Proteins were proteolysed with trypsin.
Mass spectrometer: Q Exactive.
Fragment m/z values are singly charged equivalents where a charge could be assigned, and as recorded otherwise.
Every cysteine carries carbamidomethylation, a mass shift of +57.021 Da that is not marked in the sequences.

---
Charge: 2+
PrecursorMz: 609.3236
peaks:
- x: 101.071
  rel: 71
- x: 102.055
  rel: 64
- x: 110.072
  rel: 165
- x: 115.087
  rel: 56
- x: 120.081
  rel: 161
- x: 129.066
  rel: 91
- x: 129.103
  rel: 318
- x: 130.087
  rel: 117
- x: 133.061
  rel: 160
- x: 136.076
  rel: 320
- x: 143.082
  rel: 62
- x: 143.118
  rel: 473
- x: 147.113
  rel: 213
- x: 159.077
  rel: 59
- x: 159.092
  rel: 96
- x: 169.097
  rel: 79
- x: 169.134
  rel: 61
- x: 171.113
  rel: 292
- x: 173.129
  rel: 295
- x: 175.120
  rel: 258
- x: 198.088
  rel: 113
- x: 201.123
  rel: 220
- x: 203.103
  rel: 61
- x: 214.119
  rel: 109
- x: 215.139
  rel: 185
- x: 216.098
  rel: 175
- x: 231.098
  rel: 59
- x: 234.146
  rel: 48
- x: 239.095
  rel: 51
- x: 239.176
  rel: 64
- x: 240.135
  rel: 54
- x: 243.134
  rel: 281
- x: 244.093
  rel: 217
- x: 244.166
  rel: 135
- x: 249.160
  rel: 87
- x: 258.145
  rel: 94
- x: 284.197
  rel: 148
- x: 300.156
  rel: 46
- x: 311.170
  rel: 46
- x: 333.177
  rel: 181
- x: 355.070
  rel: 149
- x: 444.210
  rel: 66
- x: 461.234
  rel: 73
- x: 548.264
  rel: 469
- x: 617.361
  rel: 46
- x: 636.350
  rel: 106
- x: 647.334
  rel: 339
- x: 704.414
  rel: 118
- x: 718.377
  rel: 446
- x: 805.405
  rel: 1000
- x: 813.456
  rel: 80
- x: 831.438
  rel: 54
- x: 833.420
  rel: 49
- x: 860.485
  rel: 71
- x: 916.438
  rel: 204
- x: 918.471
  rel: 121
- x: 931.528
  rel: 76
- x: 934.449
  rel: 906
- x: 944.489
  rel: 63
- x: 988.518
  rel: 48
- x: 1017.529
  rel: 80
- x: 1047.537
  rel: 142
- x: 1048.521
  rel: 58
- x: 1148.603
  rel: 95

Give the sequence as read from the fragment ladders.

Precursor: m/z 609.3236; charge: 2+; neutral mass: 1216.633 Da.

y series, C-terminal residue first, counted from water plus a proton (19.018):
y1 147.113: +128.095 = K
y ion 333.177: +186.064 = a gap (could be W, or A + D, or E + G, in either order)
y ion 461.234: +128.057 = Q
y ion 548.264: +87.030 = S
y ion 647.334: +99.070 = V
y ion 718.377: +71.043 = A
y ion 805.405: +87.028 = S
y ion 934.449: +129.044 = E
y ion 1047.537: +113.088 = L/I
Last y ion to whole peptide (MH+): 170.10 = a gap (could be A + V, or G + L/I, in either order)

b series from the N-terminal end, starting value H+ (1.007):
b2 171.113: +170.106 = a gap (could be A + V, or G + L/I, in either order)
b3 284.197: +113.084 = L/I

Together the steps give [gap 170.106]LESAVSQ[gap 186.064]K, with each open stretch written as its mass. Leu and Ile weigh the same, so both are written L.

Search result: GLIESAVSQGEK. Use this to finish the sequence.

Gap 170.106 -> GL (170.106)
Gap 186.064 -> GE (186.064)
Its calculated mass is 1216.630 Da, and the precursor gives 1216.633.

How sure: 99%
Fragment assignments:
* 805.405 = y8
* 934.449 = y9
* 143.118 = a2
* 548.264 = y5
* 718.377 = y7
* 647.334 = y6
* 129.103 = y1-H2O
* 171.113 = b2
* 243.134 = internal IE
* 147.113 = y1
* 916.438 = y9-H2O
* 215.139 = internal IE-CO
* 333.177 = y3
* 216.098 = internal SQ
* 284.197 = b3
* 1047.537 = y10
* 130.087 = y1-NH3
* 198.088 = internal SQ-H2O
* 258.145 = y2-H2O
* 461.234 = y4
* 101.071 = Imm-Q
* 444.210 = y4-NH3
* 102.055 = Imm-E
* 159.077 = internal SA